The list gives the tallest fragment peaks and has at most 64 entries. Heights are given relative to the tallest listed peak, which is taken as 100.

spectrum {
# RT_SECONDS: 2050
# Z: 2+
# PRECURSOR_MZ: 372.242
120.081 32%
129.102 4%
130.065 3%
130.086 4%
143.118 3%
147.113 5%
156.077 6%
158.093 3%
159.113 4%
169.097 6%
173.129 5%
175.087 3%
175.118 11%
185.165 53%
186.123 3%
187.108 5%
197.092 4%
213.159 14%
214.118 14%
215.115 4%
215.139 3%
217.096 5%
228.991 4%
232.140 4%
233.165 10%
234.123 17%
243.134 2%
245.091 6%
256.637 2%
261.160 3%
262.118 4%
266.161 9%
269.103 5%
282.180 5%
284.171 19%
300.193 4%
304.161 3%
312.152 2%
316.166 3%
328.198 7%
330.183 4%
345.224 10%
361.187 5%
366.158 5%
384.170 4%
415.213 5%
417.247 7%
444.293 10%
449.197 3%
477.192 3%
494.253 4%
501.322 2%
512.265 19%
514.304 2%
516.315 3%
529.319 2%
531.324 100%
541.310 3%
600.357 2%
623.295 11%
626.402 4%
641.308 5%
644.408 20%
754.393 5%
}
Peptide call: VLSVLGR
P(correct): 99%
Calculated mass: 742.4701 Da | Matched intensity: 49% | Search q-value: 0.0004 | Measured neutral mass: 742.469 Da | Residues whose order the peaks leave open: none
What each peak is: 158.093 = y(1)-NH3 | 159.113 = internal SV-CO | 169.097 = internal SV-H2O | 175.118 = y(1) | 185.165 = a(2) | 187.108 = internal SV | 213.159 = b(2) | 215.115 = y(2)-NH3 | 232.140 = y(2) | 282.180 = b(3)-H2O | 300.193 = b(3) | 328.198 = y(3)-NH3 | 345.224 = y(3) | 444.293 = y(4) | 531.324 = y(5) | 626.402 = y(6)-H2O | 644.408 = y(6)

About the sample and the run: Recorded for this sample: organism: Metallosphaera javensis; material: whole cells; treatment: none (host monoculture). Enzymatic digestion was performed using trypsin. The mass spectrometer used was Orbitrap Exploris 480, with HCD as the fragmentation method.